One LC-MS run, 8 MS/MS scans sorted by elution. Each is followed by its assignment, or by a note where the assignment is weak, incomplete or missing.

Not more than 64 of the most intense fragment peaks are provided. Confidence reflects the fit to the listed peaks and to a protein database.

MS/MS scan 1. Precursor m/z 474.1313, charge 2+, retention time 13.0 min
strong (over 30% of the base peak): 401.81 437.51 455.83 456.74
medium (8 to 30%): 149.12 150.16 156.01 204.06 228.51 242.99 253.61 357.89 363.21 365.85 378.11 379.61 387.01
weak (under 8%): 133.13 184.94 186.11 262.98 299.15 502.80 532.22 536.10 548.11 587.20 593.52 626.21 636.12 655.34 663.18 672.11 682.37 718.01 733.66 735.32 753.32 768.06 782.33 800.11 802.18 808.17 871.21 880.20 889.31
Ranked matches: no reliable match

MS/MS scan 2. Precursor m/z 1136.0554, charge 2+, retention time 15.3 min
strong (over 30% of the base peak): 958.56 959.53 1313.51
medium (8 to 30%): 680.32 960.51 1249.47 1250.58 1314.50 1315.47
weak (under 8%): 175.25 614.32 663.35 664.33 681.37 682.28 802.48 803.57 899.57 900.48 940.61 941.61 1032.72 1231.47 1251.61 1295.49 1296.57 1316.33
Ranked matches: unassigned

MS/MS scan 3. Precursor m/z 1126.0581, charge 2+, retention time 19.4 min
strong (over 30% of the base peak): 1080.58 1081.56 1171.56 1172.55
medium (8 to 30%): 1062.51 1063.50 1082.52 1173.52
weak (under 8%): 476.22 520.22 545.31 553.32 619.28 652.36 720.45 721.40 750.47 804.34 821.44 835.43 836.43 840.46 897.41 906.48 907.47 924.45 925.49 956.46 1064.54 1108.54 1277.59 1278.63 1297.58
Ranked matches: none found

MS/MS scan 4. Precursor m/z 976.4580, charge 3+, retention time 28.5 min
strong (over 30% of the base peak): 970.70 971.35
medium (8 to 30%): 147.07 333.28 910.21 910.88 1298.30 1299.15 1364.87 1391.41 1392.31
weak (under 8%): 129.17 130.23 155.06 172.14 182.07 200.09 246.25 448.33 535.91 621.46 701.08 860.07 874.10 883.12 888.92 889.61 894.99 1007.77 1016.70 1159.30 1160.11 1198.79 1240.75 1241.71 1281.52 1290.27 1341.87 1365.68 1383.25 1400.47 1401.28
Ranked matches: unidentified

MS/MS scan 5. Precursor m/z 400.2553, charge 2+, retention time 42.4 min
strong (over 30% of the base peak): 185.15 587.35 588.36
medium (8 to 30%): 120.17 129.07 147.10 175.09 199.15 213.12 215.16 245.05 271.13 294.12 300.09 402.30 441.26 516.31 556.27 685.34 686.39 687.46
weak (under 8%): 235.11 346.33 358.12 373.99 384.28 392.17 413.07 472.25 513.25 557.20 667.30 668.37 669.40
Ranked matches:
1. LVSQKPK | 75%
2. IVALDLR | 5%
3. anything else | 20%
Different peptides fit this precursor.
What each peak is for the leading candidate:
587.35 y5
185.15 a2
588.36 y5 isotope
686.39 y6
294.12 y5++
147.10 y1
129.07 y1-H2O
687.46 y6 isotope
213.12 b2
556.27 b5
300.09 b3
557.20 b5 isotope

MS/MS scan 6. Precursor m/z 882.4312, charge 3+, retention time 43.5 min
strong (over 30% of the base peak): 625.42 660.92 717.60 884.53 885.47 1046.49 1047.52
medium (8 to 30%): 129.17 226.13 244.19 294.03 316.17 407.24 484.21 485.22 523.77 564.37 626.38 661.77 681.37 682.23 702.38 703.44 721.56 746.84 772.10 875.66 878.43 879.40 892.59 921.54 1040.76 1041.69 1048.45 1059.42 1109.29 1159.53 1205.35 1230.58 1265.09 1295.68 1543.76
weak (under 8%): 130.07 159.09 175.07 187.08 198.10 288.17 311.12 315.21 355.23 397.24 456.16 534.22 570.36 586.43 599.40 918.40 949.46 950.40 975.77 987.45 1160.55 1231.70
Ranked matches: none found

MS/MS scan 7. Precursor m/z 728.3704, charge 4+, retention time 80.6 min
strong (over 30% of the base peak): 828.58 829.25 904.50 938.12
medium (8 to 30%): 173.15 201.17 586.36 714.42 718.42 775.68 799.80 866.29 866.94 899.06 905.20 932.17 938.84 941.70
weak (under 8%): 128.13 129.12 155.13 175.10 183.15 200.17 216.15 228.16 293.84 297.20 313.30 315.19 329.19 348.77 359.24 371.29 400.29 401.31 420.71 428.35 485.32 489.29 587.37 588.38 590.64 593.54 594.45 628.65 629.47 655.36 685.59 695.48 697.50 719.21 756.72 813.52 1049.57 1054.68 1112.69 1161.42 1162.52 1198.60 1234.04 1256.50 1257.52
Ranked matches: unassigned

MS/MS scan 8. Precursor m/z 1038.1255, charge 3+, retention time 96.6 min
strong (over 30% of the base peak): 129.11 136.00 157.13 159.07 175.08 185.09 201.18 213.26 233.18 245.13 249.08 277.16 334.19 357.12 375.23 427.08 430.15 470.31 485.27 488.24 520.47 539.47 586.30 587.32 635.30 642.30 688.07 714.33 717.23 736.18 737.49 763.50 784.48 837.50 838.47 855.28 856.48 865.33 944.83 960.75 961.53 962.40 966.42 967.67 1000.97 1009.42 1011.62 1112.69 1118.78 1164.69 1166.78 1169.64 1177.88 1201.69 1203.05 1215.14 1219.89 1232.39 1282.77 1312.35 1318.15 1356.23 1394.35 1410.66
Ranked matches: unidentified

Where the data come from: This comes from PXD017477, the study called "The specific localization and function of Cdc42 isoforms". The sample was obtained from Homo sapiens. The study asks whether the two splice isoforms of CDC42, the ubiquitous (CDC42u) and the brain isoform (CDC42b), bind different partners. GFP-tagged constitutively active forms of each isoform, and a GFP-only control, were expressed in HEK cells and pulled down with GFP-Trap beads. Co-precipitated proteins were identified by LC-MS/MS with 4 replicates per condition. Conditions of this sample: strain: HEK; material: cell lysate; extract: GFP-Trap immunoprecipitation, on-bead trypsin/LysC digest; time: 2 days after transfection. Digestion of the proteins employed trypsin. MS2 spectra: HCD, acquired on Orbitrap Fusion. Expect fragment mass errors of up to 0.5 m/z.